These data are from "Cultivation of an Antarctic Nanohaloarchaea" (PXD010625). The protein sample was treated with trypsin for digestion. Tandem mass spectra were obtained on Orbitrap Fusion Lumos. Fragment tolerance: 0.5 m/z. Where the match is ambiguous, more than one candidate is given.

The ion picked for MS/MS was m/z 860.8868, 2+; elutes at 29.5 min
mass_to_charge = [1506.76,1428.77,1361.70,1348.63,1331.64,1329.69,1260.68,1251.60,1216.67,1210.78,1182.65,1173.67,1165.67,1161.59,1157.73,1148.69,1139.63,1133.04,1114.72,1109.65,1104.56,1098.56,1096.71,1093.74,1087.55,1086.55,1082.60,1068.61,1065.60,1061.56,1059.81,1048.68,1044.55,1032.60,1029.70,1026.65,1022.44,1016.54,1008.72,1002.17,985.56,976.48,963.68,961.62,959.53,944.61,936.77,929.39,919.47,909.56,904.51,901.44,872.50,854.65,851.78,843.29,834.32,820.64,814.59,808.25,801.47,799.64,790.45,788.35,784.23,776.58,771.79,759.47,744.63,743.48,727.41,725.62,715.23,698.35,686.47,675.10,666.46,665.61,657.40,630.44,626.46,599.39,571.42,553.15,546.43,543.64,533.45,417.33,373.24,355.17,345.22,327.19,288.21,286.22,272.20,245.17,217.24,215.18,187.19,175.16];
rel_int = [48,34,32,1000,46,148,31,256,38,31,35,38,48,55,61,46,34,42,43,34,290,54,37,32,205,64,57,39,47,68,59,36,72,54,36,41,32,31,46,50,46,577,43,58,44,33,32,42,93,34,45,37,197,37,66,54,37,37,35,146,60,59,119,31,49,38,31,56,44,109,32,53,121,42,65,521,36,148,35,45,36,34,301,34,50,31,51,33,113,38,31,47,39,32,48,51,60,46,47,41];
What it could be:
1. VDGTPFQGEDEEELR	99%
PTMs: none; Chemical formula: C72H109N19O30; Mass error: +0.2 ppm; Share of listed intensity explained: 49%; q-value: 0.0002; Order not shown by the fragments: V1-D2, D10-E11
Fragment ions:
1348.63  y11
976.48  y8
675.10  y11 2+
1104.56  y9
1251.60  y10
1087.55  y9-NH3
790.45  y6
373.24  b4
919.47  y7
1086.55  y9-H2O
546.43  y4
1506.76  y13
272.20  b3
187.19  a2
1331.64  y11-NH3
215.18  b2
959.53  y8-NH3
175.16  y1
288.21  y2
355.17  b4-H2O
901.44  y7-H2O
657.40  y5-H2O
599.39  b6-H2O
417.33  y3
727.41  b7-H2O
345.22  a4